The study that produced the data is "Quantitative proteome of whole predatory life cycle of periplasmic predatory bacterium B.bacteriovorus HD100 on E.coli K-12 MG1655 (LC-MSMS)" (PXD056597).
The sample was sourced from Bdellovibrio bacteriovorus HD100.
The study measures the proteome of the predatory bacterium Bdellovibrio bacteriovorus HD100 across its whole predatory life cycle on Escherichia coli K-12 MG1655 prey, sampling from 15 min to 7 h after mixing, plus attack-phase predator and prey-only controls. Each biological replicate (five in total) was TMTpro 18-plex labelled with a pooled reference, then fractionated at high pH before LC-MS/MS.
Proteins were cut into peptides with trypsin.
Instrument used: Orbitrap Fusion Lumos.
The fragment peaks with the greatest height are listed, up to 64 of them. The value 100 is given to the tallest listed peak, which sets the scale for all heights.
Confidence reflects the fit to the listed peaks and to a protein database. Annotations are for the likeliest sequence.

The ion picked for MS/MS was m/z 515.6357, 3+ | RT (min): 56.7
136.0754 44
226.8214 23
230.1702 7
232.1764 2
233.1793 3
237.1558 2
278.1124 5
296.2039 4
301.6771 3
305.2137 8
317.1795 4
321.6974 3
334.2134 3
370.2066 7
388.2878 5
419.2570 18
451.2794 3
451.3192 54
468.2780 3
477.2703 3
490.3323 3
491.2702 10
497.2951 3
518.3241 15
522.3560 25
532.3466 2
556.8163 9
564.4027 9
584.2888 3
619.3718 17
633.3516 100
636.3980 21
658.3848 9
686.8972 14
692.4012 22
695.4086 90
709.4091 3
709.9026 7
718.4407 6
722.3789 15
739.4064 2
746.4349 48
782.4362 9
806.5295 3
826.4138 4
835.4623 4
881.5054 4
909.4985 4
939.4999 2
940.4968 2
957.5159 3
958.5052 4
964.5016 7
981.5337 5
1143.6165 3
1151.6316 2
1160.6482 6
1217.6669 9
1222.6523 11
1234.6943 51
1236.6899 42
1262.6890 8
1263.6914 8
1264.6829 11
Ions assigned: 451.3192 y1 +K(+304.21) | 522.3560 y2 +A | 636.3980 y3 +N | 419.2570 b1 +(+304.21)-N | 518.3241 b2 +V | 633.3516 b3 +D | 746.4349 b4 +L | 909.4985 b5 +Y | 619.3718 y3-NH3 | 782.4362 y4-NH3 | 490.3323 a2 | 718.4407 a4 | 881.5054 a5 | 278.1124 YN internal | 136.0754 Y immonium | 305.2137 cleaved tag
Proposed sequence: (+304.21)-NVDLYNAK(+304.21), confident
Formula: C57[13C]14H115N13[15N]4O20
Intensity explained: 45%
Cleavages seen: 7 of 7
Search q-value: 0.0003
From protein: Uncharacterized protein (Bd0401, Q6MQQ9)
Protein positions: 310-317
Protein's organism: Bdellovibrio bacteriovorus
Precursor neutral mass: 1543.885 Da
Order not fixed by the main ion series: none